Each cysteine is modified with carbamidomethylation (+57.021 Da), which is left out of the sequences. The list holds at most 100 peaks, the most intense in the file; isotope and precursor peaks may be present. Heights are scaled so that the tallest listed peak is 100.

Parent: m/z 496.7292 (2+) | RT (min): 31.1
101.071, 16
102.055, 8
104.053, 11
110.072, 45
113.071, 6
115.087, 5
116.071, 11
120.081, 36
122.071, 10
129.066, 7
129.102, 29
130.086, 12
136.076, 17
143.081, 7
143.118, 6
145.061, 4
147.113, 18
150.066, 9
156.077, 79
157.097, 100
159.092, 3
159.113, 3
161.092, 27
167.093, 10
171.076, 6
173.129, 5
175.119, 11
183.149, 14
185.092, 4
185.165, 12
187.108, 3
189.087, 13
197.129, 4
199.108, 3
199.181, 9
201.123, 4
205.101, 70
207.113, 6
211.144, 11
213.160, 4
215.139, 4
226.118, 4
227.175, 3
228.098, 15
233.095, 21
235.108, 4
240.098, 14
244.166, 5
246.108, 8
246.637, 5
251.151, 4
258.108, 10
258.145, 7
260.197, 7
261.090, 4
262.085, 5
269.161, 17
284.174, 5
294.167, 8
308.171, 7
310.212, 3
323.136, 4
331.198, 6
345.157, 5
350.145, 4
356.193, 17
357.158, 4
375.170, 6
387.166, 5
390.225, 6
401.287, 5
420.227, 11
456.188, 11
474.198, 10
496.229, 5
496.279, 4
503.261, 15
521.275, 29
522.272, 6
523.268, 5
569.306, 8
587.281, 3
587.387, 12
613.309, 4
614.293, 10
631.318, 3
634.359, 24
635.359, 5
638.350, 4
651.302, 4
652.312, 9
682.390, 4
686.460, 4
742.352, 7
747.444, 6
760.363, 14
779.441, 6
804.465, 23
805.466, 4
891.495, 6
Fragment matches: 156.08 is y1 +H, 269.16 is y2 +I, 356.19 is y3 +S, 503.26 is y4 +F, 631.32 is y5 +Q, 760.36 is y6 +E, 233.10 is b2 +TM, 251.15 is y2-H2O, 613.31 is y5-H2O, 614.29 is y5-NH3, 742.35 is y6-H2O, 205.10 is a2, 101.07 is Q immonium, 102.06 is E immonium, 104.05 is M immonium, 110.07 is H immonium, 120.08 is F immonium
Likeliest peptide: TMEQFSIH, probability 0.99
Modifications: none
Chemical formula: C43H65N11O14S
Precursor mass error: +0.5 ppm
Bond coverage: 6 of 7
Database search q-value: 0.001
Termini: one end was not made by the enzyme

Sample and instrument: Cleavage enzyme: trypsin. Instrument used: Q Exactive HF-X.